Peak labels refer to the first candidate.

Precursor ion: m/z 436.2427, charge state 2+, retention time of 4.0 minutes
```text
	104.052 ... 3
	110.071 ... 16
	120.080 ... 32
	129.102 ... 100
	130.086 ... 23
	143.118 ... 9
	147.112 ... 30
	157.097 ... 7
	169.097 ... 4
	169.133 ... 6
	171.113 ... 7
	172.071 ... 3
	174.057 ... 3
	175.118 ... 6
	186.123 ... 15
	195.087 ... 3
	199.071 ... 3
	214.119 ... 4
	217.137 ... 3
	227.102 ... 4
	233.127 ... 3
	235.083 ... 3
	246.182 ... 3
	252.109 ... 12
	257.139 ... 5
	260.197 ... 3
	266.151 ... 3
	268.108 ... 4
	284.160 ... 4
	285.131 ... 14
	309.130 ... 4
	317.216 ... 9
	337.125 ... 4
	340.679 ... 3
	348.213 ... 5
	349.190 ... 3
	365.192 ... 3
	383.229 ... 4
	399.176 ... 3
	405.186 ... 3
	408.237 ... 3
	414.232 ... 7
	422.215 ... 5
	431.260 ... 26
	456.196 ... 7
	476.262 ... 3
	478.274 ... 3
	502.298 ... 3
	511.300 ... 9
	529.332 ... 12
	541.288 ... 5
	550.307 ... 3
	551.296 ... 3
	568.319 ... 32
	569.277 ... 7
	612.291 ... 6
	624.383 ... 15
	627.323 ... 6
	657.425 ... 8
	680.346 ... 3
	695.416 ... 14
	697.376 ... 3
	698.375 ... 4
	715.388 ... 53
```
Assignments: {"y1": 147.11, "y2": 260.20, "y3": 317.22, "y4": 431.26, "y5": 568.32, "y6": 715.39, "b2": 157.10, "b6": 612.29, "y1-NH3": 130.09, "y4-NH3": 414.23, "y5-NH3": 551.30, "a2": 129.10, "internal GL-CO": 143.12, "internal GL": 171.11, "internal NG": 172.07, "internal HN": 252.11, "internal HNG": 309.13, "internal FHN": 399.18, "internal HNGL": 422.22, "internal FHNG": 456.20, "imm. H": 110.07, "imm. F": 120.08}
Rank 1: GVFHNGLK
Match probability: 0.99
Other candidates: n/a
Precursor mass error: -0.4 ppm | Share of listed intensity explained: 65% | Backbone bonds with an ion: 6 of 7 | Measured neutral mass: 870.471 Da | Residues whose order the peaks leave open: G1-V2

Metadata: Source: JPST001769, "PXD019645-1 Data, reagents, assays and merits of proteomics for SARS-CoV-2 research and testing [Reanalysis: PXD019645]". The sample was digested using trypsin. The mass spectrometer used for acquisition was Orbitrap Fusion Lumos.